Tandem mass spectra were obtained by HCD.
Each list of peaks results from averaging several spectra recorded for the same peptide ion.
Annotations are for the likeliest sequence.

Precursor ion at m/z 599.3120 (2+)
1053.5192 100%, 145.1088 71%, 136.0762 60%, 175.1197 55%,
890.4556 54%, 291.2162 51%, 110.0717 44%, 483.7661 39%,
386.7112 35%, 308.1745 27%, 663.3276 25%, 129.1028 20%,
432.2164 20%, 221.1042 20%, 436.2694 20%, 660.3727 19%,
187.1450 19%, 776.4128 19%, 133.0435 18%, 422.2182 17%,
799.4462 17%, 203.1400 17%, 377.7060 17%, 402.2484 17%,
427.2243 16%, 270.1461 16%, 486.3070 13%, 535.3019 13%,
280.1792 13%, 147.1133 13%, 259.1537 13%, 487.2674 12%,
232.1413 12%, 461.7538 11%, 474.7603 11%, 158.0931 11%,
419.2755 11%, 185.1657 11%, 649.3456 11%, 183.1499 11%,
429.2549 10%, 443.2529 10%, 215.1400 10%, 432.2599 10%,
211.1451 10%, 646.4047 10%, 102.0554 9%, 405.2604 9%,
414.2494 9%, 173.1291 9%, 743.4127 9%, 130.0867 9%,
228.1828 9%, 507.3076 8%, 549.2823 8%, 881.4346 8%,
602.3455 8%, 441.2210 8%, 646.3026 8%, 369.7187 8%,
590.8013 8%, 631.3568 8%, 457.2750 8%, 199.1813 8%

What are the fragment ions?
- y1, 175.1197
- y4, 549.2823
- y5, 663.3276
- y6, 776.4128
- y7, 890.4556
- b1, 308.1745
- b2, 422.2182
- b3, 535.3019
- b4, 649.3456
- y1-NH3, 158.0931
- y5-NH3, 646.3026
- a1, 280.1792
- a3, 507.3076
- parent-NH3(2+), 590.8013
- immonium C(cam), 133.0435
- immonium Y, 136.0762
- intact tag, 145.1088

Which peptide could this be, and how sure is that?
  [iTRAQ4plex]-YNLNC[Carbamidomethyl]TLR (prob. 99%)

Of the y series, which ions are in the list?
y1, y4, y5, y6 and y7.

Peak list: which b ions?
b1, b2, b3 and b4.